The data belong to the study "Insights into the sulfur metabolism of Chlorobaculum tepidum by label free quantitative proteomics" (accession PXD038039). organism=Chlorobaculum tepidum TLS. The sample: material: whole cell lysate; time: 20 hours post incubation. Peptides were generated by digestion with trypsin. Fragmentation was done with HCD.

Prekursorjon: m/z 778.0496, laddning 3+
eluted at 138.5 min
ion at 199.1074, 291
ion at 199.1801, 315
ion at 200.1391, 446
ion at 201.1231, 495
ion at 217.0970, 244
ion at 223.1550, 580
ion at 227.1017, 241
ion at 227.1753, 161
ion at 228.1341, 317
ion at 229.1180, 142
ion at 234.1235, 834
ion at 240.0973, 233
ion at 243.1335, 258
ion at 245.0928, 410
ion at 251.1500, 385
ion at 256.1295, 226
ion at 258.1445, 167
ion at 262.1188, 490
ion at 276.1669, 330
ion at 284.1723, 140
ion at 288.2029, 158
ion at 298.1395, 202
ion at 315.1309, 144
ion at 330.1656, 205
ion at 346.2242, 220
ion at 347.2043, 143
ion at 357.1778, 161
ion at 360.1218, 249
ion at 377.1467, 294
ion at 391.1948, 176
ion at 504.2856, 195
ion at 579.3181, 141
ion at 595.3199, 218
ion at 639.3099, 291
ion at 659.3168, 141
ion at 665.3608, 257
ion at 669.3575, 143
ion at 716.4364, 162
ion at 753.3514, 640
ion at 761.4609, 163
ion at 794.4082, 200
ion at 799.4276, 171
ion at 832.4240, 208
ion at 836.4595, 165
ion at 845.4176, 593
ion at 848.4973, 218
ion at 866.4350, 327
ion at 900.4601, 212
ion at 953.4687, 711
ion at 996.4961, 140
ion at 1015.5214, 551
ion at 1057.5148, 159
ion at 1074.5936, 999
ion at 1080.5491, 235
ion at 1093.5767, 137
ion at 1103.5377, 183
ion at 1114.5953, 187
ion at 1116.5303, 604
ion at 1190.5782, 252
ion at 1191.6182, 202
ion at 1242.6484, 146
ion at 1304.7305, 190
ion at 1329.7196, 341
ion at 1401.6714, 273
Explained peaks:
199.1801  a2
227.1753  b2
315.1309  internal QAD
347.2043  y3
391.1948  internal QYV
639.3099  y5
669.3575  b6
753.3514  y6
832.4240  b7
866.4350  y7
953.4687  y8
1103.5377  b10
1116.5303  y9
1401.6714  y12
Plausible peptides: {"LIQADQYVGDIYSINYETAR": "firm, 99%"}
Elemental formula: C104H158N26O35
Calculated monoisotopic mass: 2331.1383 Da
Bond coverage: 11 of 19
Protein's organism: Chlorobaculum tepidum
Observed mass: 2331.127 Da